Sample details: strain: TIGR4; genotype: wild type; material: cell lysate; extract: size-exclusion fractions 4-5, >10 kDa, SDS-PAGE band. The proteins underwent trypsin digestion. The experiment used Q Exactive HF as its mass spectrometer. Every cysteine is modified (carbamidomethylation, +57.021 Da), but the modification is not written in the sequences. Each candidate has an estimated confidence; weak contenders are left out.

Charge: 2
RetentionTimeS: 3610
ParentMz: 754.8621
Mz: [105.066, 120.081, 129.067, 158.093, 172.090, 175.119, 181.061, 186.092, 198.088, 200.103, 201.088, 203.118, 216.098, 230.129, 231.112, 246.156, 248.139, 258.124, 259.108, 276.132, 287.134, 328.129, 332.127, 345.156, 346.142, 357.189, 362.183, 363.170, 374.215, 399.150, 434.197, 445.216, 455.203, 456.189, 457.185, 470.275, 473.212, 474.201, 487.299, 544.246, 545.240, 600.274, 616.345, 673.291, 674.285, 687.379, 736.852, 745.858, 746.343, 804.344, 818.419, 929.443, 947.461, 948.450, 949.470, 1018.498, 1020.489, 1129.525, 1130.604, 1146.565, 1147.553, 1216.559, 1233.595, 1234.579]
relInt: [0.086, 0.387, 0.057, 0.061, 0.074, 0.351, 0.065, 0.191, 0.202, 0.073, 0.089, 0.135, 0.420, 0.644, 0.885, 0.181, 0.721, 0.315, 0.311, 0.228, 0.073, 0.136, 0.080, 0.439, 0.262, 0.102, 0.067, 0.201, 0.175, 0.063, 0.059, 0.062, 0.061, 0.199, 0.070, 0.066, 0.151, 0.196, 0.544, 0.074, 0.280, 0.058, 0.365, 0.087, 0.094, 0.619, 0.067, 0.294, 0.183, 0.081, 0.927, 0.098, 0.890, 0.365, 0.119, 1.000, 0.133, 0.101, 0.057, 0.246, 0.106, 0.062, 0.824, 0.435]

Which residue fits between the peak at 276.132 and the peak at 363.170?
The spacing of 87.038 matches serine (S), whose residue mass is 87.032.

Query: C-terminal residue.
The residue is arginine (R).

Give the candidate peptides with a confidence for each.
QFSQAEMAELQAR
How sure: 0.99

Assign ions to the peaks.
| m/z | ion |
|---|---|
| 1018.50 | y9 |
| 818.42 | y7 |
| 947.46 | y8 |
| 1233.60 | y11 |
| 248.14 | a2 |
| 687.38 | y6 |
| 487.30 | y4 |
| 345.16 | b3-H2O |
| 216.10 | SQ internal |
| 120.08 | Imm-F |
| 616.35 | y5 |
| 175.12 | y1 |
| 258.12 | b2-H2O |
| 259.11 | b2-NH3 |
| 745.86 | prec-H2O^2 |
| 545.24 | b5-NH3 |
| 346.14 | b3-NH3 |
| 1146.57 | y10 |
| 276.13 | b2 |
| 198.09 | SQ-H2O internal |
| 363.17 | b3 |
| 474.20 | b4-NH3 |
| 746.34 | prec-NH3^2 |
| 246.16 | y2 |
| 374.22 | y3 |
| 473.21 | b4-H2O |
| 357.19 | y3-NH3 |
| 1129.53 | y10-NH3 |
| 929.44 | y8-H2O |
| 674.29 | b6-NH3 |
| 201.09 | AE internal |
| 673.29 | b6-H2O |
| 332.13 | AEM internal |
| 544.25 | b5-H2O |
| 287.13 | SQA internal |
| 200.10 | QA internal |
| 470.28 | y4-NH3 |
| 1216.56 | y11-NH3 |
| 158.09 | y1-NH3 |